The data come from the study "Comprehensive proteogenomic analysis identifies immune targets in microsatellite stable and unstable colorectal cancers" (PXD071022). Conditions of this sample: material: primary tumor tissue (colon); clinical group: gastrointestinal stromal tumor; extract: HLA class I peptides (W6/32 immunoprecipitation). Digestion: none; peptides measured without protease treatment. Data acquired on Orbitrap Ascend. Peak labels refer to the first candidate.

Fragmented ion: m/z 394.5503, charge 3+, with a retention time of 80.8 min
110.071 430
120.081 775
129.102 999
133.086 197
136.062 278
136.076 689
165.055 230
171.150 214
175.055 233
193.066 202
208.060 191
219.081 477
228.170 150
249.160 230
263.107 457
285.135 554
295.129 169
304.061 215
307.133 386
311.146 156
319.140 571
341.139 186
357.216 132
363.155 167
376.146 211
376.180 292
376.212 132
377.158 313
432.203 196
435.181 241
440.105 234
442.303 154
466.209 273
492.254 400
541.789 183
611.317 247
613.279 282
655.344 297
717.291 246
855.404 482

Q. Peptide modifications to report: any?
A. Modifications to report: none.

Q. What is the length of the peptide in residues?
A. The peptide is 9 residues long.

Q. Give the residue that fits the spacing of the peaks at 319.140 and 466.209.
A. Gap of 147.069 observed, consistent with residue mass 147.068 for phenylalanine (F).

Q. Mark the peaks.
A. Imm-F at 120.081; Imm-Y at 136.076; y2 at 319.140; y6 at 855.404; Imm-H at 110.071; y7^2 at 492.254; y4 at 613.279; y3 at 466.209; a2 at 171.150; internal FFH at 432.203; y8^2 at 541.789; internal VKE at 357.216

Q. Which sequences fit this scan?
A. VVKEIFFHY 0.99

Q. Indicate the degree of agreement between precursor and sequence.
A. The error is +0.8 ppm relative to the theoretical m/z of 394.5500.

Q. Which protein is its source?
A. Cold shock domain-containing protein E1 (CSDE1, O75534), residues 205 to 213.

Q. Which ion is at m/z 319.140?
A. m/z: 319.140 | Ion: y2 | Description: the last 2 residues (HY), charge 1+